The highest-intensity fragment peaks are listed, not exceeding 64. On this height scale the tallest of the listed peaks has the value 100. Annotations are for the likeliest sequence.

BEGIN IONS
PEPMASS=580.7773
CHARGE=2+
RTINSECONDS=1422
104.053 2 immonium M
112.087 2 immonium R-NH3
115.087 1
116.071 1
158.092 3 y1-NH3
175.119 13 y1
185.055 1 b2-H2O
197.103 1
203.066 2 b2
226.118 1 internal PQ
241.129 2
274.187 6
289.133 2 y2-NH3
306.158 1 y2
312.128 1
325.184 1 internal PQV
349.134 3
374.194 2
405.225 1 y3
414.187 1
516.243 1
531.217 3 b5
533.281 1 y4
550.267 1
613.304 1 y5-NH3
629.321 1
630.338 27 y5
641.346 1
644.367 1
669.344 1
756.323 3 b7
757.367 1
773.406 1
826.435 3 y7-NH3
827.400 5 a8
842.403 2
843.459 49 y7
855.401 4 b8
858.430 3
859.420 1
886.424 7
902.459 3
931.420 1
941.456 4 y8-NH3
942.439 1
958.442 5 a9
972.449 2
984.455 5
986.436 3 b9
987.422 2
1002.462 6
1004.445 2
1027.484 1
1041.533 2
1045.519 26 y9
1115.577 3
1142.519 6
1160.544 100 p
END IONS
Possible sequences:
1. DSDGRPQVMR	firm
PTMs: none | Chemical formula: C45H77N17O17S | Calculated mass: 1159.5404 Da | Precursor mass error: -0.3 ppm | Explained intensity: 77% | Cleavages seen: 8 of 9 | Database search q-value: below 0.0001 | Residues the ladder does not order: G4-R5

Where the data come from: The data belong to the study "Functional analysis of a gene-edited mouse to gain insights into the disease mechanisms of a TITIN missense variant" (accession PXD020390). The sample derives from Mus musculus. Sample details: material: heart. Digestion was done with trypsin. Spectra from Q Exactive.